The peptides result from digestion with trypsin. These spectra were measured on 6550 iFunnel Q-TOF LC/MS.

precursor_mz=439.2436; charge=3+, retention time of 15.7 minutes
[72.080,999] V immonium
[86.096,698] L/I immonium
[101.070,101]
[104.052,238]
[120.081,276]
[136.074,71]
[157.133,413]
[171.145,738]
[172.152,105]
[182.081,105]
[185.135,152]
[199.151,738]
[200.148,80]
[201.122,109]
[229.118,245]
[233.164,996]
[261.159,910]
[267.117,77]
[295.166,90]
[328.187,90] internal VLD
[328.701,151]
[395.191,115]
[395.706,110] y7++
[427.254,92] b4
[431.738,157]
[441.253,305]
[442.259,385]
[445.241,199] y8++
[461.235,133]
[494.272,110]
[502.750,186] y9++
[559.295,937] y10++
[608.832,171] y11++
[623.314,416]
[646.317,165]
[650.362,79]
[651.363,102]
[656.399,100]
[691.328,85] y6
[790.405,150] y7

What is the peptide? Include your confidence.
VVLDVVDTDGKR [0.99]

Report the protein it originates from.
Pyruvate kinase (pykA, G4T2L7), residues 131 to 142.

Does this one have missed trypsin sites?
The enzyme failed to cut after K11, giving a count of 1.

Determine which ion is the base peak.
That's V immonium at m/z 72.080, in other words the immonium ion of valine.

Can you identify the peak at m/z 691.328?
What appears at m/z 691.328 is y6, namely the last 6 residues (DTDGKR), charge 1+.